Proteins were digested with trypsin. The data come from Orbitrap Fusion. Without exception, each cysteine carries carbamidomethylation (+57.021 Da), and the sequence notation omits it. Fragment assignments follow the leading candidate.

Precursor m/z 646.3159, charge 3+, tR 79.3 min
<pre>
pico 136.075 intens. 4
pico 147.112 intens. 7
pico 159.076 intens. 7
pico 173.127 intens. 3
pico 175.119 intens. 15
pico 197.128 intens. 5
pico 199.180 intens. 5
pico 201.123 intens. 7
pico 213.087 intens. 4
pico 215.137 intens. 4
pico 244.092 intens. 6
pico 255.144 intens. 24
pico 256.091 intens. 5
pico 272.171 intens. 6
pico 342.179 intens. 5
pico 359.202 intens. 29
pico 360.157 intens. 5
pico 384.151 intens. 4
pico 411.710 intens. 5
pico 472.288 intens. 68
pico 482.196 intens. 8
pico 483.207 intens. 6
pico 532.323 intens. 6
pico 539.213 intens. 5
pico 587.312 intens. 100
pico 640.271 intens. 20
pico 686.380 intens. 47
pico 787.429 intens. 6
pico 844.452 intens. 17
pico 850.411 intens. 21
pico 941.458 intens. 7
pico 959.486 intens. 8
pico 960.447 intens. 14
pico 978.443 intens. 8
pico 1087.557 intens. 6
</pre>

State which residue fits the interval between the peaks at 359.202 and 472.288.
Between the peaks lies a gap of 113.086, matching leucine or isoleucine (L/I), for which the residue mass is 113.084.

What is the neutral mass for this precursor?
Result 1935.926 Da; calc: (m/z − 1.00728) × 3.

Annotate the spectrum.
y1: 175.119
y2: 272.171
y3: 359.202
y4: 472.288
y5: 587.312
y6: 686.380
y7: 787.429
y8: 844.452
y9: 959.486
b2: 159.076
b6: 539.213
b7: 640.271
b9: 850.411
y2-NH3: 255.144
y3-NH3: 342.179
y9-H2O: 941.458
b5-H2O: 384.151
b8-H2O++: 360.157
b11-H2O: 960.447
int TV-CO: 173.127
int TV: 201.123
int GGE: 244.092

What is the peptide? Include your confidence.
GTGGEHTPIGADGTVDISPR 99%